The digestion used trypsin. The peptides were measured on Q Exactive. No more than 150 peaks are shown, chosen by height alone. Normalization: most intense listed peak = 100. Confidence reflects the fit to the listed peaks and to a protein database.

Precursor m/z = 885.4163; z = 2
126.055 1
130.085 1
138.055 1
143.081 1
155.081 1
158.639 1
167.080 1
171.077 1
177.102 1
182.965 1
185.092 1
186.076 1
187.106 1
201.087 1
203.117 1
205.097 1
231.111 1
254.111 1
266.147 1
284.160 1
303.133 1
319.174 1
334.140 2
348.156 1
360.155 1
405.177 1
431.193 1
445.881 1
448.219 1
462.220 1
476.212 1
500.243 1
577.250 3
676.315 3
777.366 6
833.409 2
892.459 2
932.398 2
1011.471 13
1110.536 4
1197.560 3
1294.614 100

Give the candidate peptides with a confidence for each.
1) GFEAAPSVSFTVDGEEK	high

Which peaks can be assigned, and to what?
130.09 = y1-NH3, 143.08 = internal AA, 167.08 = internal PS-H2O, 177.10 = a2, 185.09 = internal PS, 187.11 = internal SV, 201.09 = internal EA, 205.10 = b2, 284.16 = internal PSV, 334.14 = b3, 348.16 = internal FEA, 405.18 = b4, 448.22 = a5, 462.22 = y4, 476.21 = b5, 577.25 = y5, 676.32 = y6, 777.37 = y7, 1011.47 = y9, 1110.54 = y10, 1197.56 = y11, 1294.61 = y12

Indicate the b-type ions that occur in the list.
b2, b3, b4 and b5.

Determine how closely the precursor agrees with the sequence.
The calculated m/z comes out at 885.4151, for an error of +1.4 ppm.